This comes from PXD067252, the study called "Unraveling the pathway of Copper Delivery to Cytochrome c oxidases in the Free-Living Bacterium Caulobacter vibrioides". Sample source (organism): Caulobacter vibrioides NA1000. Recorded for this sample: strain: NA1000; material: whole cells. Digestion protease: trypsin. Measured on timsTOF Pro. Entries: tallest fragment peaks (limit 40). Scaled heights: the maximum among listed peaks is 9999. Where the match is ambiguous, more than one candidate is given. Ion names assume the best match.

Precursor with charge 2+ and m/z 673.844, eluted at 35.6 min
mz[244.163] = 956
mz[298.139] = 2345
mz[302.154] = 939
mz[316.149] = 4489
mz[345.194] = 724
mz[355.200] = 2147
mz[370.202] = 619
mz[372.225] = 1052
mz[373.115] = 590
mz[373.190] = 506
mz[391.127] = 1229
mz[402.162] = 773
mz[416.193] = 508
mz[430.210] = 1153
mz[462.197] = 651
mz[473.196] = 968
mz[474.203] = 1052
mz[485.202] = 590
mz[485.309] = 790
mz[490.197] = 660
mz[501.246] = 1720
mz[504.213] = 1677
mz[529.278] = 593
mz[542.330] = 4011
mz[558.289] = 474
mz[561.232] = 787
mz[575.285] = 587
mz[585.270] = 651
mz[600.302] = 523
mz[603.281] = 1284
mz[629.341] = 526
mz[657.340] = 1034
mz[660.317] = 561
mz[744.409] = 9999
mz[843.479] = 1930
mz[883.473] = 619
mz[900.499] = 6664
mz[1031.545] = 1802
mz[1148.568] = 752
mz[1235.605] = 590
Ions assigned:
244.163,y2+ +PK
372.225,y3+ +Q
485.309,y4+ +L
542.330,y5+ +G
744.409,y7+ +AM
843.479,y8+ +V
900.499,y9+ +G
1031.545,y10+ +M
316.149,b3+ +LSD
504.213,b5+ +MG
603.281,b6+ +V
355.200,y3-NH3+
883.473,y9-NH3+
298.139,b3-H2O+
585.270,b6-H2O+
575.285,a6+
302.154,internal-VAM
373.190,internal-AMGL
391.127,internal-SDMG
430.210,internal-MGLQ
Top candidate: LSDMGVAMGLQPK 0.99
Modified residues: none
Monoisotopic mass: 1345.6734 Da
Bonds covered: 8 of 12
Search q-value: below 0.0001
Protein's organism: Caulobacter vibrioides
Measured neutral mass: 1345.673 Da
Order taken from the database: L1-D3, A7-M8, P12-K13